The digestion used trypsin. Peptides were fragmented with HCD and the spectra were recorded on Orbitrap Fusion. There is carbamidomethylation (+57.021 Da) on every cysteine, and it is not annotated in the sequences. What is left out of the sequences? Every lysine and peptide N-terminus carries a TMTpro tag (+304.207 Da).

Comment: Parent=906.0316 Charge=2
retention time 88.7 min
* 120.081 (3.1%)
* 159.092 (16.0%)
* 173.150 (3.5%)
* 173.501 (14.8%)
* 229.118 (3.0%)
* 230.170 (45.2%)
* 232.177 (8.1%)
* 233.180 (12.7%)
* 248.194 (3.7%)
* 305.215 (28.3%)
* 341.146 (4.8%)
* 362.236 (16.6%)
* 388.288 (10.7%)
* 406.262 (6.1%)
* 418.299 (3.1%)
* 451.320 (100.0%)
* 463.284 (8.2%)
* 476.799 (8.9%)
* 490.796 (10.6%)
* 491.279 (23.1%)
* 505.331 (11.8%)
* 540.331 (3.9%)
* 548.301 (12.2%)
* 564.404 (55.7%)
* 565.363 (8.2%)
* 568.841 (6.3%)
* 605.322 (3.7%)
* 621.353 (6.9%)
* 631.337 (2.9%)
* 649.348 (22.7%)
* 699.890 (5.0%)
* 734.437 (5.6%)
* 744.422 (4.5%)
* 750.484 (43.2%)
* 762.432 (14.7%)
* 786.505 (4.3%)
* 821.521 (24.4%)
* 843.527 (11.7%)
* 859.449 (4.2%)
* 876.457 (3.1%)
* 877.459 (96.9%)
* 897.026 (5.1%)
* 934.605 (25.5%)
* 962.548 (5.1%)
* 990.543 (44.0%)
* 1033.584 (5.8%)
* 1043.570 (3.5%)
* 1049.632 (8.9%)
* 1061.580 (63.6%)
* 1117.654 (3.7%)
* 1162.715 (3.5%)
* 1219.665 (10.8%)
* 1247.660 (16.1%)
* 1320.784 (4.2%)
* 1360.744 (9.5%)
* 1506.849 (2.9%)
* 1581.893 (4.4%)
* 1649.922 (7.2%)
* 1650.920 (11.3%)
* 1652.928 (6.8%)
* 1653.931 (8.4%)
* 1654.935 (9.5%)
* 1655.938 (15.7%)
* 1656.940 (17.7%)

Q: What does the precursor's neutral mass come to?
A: Computed: 1810.049 Da. Method: (m/z − 1.00728) × 2.

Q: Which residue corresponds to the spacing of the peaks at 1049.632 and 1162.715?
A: Observed difference: 113.083. Matching residue: leucine or isoleucine (L/I). Residue mass: 113.084.

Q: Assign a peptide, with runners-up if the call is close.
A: GEGTLDLAWLK
Estimated confidence: firm, 99%

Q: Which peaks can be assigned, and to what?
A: 159.092 [Imm-W], 229.118 [int(LD)], 305.215 [tag ion], 362.236 [b(1)], 451.320 [y(1)], 463.284 [a(2)], 491.279 [b(2)], 548.301 [b(3)], 564.404 [y(2)], 621.353 [a(4)], 631.337 [b(4)-H2O], 649.348 [b(4)], 734.437 [a(5)], 744.422 [b(5)-H2O], 750.484 [y(3)], 762.432 [b(5)], 821.521 [y(4)], 859.449 [b(6)-H2O], 877.459 [b(6)], 897.026 [precursor-H2O^2], 934.605 [y(5)], 962.548 [a(7)], 990.543 [b(7)], 1033.584 [a(8)], 1043.570 [b(8)-H2O], 1049.632 [y(6)], 1061.580 [b(8)], 1162.715 [y(7)], 1219.665 [a(9)], 1247.660 [b(9)], 1320.784 [y(9)], 1360.744 [b(10)]

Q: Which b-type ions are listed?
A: b1, b2, b3, b4, b5, b6, b7, b8, b9 and b10.